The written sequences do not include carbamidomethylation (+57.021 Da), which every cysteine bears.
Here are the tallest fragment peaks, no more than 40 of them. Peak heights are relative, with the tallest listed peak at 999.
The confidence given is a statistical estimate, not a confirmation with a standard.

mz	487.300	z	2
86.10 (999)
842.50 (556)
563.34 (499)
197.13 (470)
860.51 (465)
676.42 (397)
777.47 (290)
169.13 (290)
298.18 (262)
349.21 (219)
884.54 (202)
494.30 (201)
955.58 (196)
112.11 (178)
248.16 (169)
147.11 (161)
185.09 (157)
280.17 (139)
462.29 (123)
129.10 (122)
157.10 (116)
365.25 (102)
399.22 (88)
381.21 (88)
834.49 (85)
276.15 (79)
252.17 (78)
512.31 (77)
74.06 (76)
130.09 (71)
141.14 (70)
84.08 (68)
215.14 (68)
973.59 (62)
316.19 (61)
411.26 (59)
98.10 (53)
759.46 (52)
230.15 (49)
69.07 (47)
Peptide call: [Delta:H(2)C(2)]-IGTITLTTK (70%)
Peak identities:
* 147.11 = y1 +K
* 248.16 = y2 +T
* 349.21 = y3 +T
* 462.29 = y4 +L
* 563.34 = y5 +T
* 676.42 = y6 +I
* 777.47 = y7 +T
* 834.49 = y8 +G
* 197.13 = b2 +[Delta:H(2)C(2)]-IG
* 298.18 = b3 +T
* 411.26 = b4 +I
* 512.31 = b5 +T
* 129.10 = y1-H2O
* 130.09 = y1-NH3
* 230.15 = y2-H2O
* 759.46 = y7-H2O
* 280.17 = b3-H2O
* 494.30 = b5-H2O
* 112.11 = a1
* 169.13 = a2
* 973.59 = p
* 215.14 = int(TI)
* 316.19 = int(TIT)
* 74.06 = immonium T
* 84.08 = immonium K-NH3
* 86.10 = immonium L/I

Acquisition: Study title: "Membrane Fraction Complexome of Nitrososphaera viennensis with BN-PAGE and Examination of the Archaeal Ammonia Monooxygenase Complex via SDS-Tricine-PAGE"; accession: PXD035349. The sample material stems from Nitrososphaera viennensis EN76. The sample: strain: EN76; material: membrane fraction; medium: freshwater medium with ammonium chloride and pyruvate; setting: continuous bioreactor culture; extract: n-dodecyl-beta-D-maltoside solubilised membrane proteins, gel bands. Digestion enzyme: trypsin. Measurements were performed with Q Exactive HF as the instrument. The peak lists were processed by MaxQuant, which moves fragments of known charge to their 1+ m/z.